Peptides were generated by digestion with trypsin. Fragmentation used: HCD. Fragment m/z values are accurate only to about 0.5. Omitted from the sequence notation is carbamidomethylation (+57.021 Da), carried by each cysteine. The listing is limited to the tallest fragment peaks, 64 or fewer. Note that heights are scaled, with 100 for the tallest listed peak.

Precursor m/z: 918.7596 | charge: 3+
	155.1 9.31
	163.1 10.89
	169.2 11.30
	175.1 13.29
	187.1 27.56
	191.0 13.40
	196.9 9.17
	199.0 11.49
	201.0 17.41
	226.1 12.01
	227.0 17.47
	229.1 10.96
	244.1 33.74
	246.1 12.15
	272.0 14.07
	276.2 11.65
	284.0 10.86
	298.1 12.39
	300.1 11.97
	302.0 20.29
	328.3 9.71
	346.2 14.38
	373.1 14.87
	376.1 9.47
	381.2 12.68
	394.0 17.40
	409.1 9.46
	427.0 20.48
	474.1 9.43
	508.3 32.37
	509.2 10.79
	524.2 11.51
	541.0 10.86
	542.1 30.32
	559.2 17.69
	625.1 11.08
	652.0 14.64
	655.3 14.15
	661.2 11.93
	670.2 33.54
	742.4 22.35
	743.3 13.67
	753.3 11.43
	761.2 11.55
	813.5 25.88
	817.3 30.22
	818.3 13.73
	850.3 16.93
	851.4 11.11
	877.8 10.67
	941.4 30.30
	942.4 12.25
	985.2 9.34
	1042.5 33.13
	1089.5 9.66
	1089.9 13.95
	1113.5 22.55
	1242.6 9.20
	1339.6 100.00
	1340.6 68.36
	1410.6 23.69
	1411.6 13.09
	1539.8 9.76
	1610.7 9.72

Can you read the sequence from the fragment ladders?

Given a precursor m/z of 918.7596 and a charge of 3+, the neutral mass equals 2753.257 Da.

y-ion series, C-terminus onward, starting at 19.018 (water plus a proton):
y1 175.1: +156.1 = R
y? 508.3: +333.2 = a gap that could be F + W, or M(+15.99) + W
y? 655.3: +147.0 = F
y? 742.4: +87.1 = S
y? 813.5: +71.1 = A
y? 941.4: +127.9 = K/Q
y? 1042.5: +101.1 = T
y? 1113.5: +71.0 = A
y? 1242.6: +129.1 = E
y? 1339.6: +97.0 = P
y? 1410.6: +71.0 = A
y? 1539.8: +129.2 = E
y? 1610.7: +70.9 = A
What remains between the final y ion and the whole peptide (MH+)? 1143.6 = a gap that this step does not resolve

b series | from N-terminus | start H+ (1.007):
b? 298.1: +297.1 = a gap that could be C(+57.02) + H
b? 427.0: +128.9 = E
b? 542.1: +115.1 = D
b? 670.2: +128.1 = K/Q
b? 817.3: +147.1 = F

From b 817.3, y 1610.7 and the neutral mass: 327.3 = a gap that this step does not resolve

From these steps alone: <297.1>ED(K/Q)F<327.3>AEAPEAT(K/Q)ASF<333.2>R.

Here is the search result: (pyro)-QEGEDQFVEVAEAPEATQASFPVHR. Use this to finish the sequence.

(pyro)-QEG weighs 297.096, for the gap of 297.1.
VEV weighs 327.179, for the gap of 327.3.
PVH weighs 333.180, for the gap of 333.2.
Its calculated mass is 2753.257 Da, and the precursor gives 2753.257.

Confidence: secure
Fragment matches: 175.1 y1, 298.1 b3, 328.3 y5++, 409.1 b4-H2O or b7++, 427.0 b4, 508.3 y4, 509.2 y4 iso1, 524.2 b5-H2O, 542.1 b5, 655.3 y5, 670.2 b6, 742.4 y6, 743.3 y6 iso1, 813.5 y7, 817.3 b7, 818.3 b7 iso1, 941.4 y8, 942.4 y8 iso1, 1042.5 y9, 1113.5 y10, 1242.6 y11, 1339.6 y12, 1340.6 y12 iso1, 1410.6 y13, 1411.6 y13 iso1, 1539.8 y14, 1610.7 y15